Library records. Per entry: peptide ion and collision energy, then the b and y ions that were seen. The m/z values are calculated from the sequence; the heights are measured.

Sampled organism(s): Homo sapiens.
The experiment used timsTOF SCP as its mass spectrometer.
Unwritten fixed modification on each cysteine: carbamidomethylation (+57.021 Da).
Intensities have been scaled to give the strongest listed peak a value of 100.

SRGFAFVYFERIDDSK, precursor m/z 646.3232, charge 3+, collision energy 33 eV
383.206	100 "b7++"
794.899	94 "b13++"
666.336	90 "b6"
349.172	69 "y3"
464.199	62 "y4"
745.370	57 "y12++"
1009.495	57 "y8"
852.412	43 "b14++"
862.427	43 "y7"
519.267	43 "b5"
765.404	39 "b7"
737.385	33 "b12++"

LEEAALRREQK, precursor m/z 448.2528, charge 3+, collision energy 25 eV
550.812	100 "y9++"
615.333	93 "y10++"
486.291	19 "y8++"
443.214	18 "b4"
415.254	16 "y6++"
560.315	14 "y4"
598.823	13 "b10++"
372.177	13 "b3"
243.134	12 "b2"
534.793	3 "b9++"

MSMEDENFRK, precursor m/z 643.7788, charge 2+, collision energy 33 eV
808.395	100 "y6"
479.163	99 "b4"
723.232	89 "b6"
450.282	81 "y3"
1068.478	76 "y8"
693.368	71 "y5"
1155.510	56 "y9"
564.325	49 "y4"
937.437	25 "y7"

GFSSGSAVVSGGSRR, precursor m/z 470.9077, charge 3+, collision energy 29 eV
409.236	100 "y8++"
359.701	92 "y7++"
488.270	90 "y10++"
560.297	79 "y12++"
603.813	56 "y13++"
718.395	53 "y7"
516.781	49 "y11++"
619.327	35 "y6"
1119.587	31 "y12"
817.464	24 "y8"

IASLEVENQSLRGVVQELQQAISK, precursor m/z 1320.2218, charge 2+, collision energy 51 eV
742.398	100 "b7"
418.266	81 "y4"
1340.717	73 "b12"
856.441	42 "b8"
546.325	33 "y5"

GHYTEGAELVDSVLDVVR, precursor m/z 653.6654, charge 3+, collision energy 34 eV
845.342	100 "b8"
601.367	93 "y5"
488.283	83 "y4"
716.300	50 "b7"
358.151	48 "b3"
787.467	48 "y7"
700.435	44 "y6"
529.251	43 "b10++"
479.717	40 "b9++"
588.241	39 "b5"
373.256	38 "y3"
586.765	35 "b11++"
902.494	35 "y8"
630.281	33 "b12++"
958.427	31 "b9"
274.187	30 "y2"
358.654	26 "b7++"
459.199	22 "b4"
645.263	20 "b6"
1001.563	14 "y9"
1057.495	9 "b10"

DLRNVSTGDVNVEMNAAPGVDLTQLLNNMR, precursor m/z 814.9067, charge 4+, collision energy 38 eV
534.245	100 "y4"
635.823	100 "b12++"
306.159	79 "y2"
647.329	55 "y5"
495.263	51 "y8++"
958.459	40 "b9"
989.520	36 "y8"
1217.631	28 "y10"
843.432	21 "b8"
888.472	15 "y7"

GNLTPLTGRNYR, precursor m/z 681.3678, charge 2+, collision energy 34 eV
285.156	100 "b3"
386.203	76 "b4"
910.510	59 "b9"
766.395	59 "y6"
976.532	51 "y8"
596.340	15 "b6"

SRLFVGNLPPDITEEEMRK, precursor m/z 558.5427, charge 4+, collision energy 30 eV
504.293	100 "b4"
774.426	74 "b7"
672.827	71 "y11++"
692.340	68 "y5"
244.140	53 "b2"
603.361	53 "b5"
434.254	52 "y3"
887.510	45 "b8"
563.297	44 "y4"
821.382	37 "y6"
1035.514	36 "y8"
660.383	36 "b6"
624.300	35 "y10++"
357.224	34 "b3"
575.774	27 "y9++"
1344.646	18 "y11"
922.430	18 "y7"
1150.541	18 "y9"
1247.594	12 "y10"

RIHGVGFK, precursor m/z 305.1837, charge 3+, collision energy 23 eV
464.273	100 "b4"
294.181	92 "y2"
351.203	79 "y3"
407.251	79 "b3"
644.352	79 "y6"
282.174	78 "b5++"
620.363	78 "b6"
270.192	73 "b2"
507.293	58 "y5"

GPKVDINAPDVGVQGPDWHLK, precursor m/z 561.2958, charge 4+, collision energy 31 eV
610.356	100 "b6"
759.889	90 "y14++"
397.256	88 "y3"
795.415	77 "y6"
675.844	74 "y12++"
618.330	64 "y11++"
426.722	63 "y7++"
497.272	62 "b5"
260.197	58 "y2"
398.222	56 "b8++"
382.245	52 "b4"
362.703	49 "b7++"
724.399	46 "b7"
568.796	45 "y10++"
724.381	44 "b15++"
852.436	41 "y7"
795.436	40 "b8"
698.362	36 "y5"
1136.585	34 "y10"
583.335	17 "y4"

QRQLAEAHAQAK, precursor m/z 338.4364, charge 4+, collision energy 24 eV
277.656	100 "y5++"
218.150	85 "y2"
413.226	82 "b3"
417.246	70 "y4"
285.167	60 "b2"
526.310	40 "b4"
625.342	29 "y6"